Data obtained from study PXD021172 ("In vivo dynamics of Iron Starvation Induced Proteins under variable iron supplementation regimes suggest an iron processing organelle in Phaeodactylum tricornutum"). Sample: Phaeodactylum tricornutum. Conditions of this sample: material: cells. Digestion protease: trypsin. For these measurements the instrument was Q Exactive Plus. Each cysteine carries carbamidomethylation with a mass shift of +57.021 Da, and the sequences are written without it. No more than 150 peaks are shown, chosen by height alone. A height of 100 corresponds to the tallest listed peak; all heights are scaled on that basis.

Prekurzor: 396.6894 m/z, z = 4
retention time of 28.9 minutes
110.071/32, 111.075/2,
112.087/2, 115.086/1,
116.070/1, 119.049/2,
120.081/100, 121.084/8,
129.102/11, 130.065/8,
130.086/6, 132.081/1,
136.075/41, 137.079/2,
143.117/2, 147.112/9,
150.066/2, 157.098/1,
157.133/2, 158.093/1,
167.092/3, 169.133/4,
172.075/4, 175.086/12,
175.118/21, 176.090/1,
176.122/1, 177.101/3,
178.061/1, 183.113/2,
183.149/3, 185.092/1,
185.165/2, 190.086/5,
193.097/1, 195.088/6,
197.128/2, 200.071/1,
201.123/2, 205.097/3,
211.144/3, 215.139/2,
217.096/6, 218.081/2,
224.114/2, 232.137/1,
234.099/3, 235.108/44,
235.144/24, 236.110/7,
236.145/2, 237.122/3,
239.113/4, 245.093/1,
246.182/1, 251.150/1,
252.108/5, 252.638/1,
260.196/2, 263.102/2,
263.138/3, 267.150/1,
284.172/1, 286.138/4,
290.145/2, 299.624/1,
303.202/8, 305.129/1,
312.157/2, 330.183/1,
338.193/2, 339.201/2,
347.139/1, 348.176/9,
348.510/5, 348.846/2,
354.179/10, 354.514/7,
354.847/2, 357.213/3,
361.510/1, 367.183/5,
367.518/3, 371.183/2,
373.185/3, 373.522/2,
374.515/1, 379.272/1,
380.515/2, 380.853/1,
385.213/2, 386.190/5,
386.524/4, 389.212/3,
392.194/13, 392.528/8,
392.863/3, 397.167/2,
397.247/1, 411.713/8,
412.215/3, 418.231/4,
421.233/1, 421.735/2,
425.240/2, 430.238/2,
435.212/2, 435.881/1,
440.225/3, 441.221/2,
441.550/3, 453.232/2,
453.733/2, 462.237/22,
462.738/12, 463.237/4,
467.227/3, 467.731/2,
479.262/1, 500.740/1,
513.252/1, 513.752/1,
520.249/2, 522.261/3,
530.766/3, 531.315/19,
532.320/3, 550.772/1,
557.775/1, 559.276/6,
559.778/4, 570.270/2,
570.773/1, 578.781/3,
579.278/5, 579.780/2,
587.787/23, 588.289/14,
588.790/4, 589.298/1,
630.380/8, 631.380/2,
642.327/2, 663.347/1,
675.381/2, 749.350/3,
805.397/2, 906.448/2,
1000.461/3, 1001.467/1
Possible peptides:
1. DFFGGHTYNRVDR, probability 99%
Modified residues: none
Precursor error: +0.5 ppm
Intensity explained: 61%
Bond coverage: 10 of 12
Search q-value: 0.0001
From protein: 6-phosphogluconate dehydrogenase, decarboxylating (PTTT1_LOCUS53781, A0A8J9TGI3)
Measured neutral mass: 1582.728 Da
Peak assignments: H immonium (110.071), H immonium isotope (111.075), R-NH3 immonium (112.087), F immonium (120.081), F immonium isotope (121.084), Y immonium (136.075), Y immonium isotope (137.079), y1-NH3 (158.093), internal GH-CO (167.092), y1 (175.118), y1 isotope (176.122), internal FG-CO (177.101), internal GH (195.088), internal FG (205.097), a2 (235.108), a2 isotope (236.110), internal HT (239.113), b2-H2O (245.093), internal GGH (252.108), b2 (263.102), y2 (290.145), y5++ (330.183), y8+++ (354.179), y8+++ isotope (354.514), y8+++ 2nd isotope (354.847), y9+++ (373.185), y9+++ isotope (373.522), y3 (389.212), y10+++ (392.194), y10+++ isotope (392.528), y10+++ 2nd isotope (392.863), y6++ (411.713), y6++ isotope (412.215), y11+++ (441.221), y7-H2O++ (453.232), y7-H2O++ isotope (453.733), y7++ (462.237), y7++ isotope (462.738), y7++ 2nd isotope (463.237), y8++ (530.766), y9++ (559.276), y9++ isotope (559.778), y10-H2O++ (578.781), y10-NH3++ (579.278), y10-NH3++ isotope (579.780), y10++ (587.787), y10++ isotope (588.289), y10++ 2nd isotope (588.790), y5-NH3 (642.327), y6-NH3 (805.397), y7-NH3 (906.448)
Probable second peptide in the scan: YVLDGVK (2+, m/z 397.23): y1 (147.112), y2 (246.182), b2 (263.138), y3 (303.202), y4 (418.231), y5 (531.315), y6 (630.380)